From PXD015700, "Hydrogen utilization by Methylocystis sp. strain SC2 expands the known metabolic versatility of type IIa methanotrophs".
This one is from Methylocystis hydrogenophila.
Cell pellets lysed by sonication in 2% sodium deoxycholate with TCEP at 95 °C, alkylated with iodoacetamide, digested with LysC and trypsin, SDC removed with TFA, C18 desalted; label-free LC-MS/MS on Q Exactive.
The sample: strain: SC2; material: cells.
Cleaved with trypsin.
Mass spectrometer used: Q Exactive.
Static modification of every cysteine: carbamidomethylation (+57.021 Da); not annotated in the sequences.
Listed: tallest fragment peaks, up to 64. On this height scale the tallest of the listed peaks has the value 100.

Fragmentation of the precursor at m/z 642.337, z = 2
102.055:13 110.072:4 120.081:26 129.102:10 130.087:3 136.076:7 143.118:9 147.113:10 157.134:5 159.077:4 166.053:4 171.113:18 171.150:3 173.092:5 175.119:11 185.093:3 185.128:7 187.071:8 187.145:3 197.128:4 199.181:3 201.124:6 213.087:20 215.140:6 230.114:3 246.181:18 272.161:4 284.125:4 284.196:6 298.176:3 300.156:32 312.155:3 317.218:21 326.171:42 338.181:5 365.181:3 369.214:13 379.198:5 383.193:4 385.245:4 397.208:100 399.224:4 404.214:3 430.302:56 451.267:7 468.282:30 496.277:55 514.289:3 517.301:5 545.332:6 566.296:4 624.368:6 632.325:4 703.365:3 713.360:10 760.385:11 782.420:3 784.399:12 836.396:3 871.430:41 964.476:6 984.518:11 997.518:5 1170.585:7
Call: LGEISAFDLYR
Confidence: fair
Next best: LGELSAFDLYR - speculative
Precursor neutral mass: 1282.659 Da
Fragment matches (first sequence): 871.430 [y7]; 300.156 [b3]; 120.081 [F immonium]; 171.113 [b2]; 102.055 [E immonium]; 784.399 [y6]; 984.518 [y8]; 175.119 [y1]; 713.360 [y5]; 143.118 [a2]; 136.076 [Y immonium]; 1170.585 [y10]; 451.267 [y3]; 338.181 [y2]; 566.296 [y4]; 272.161 [a3]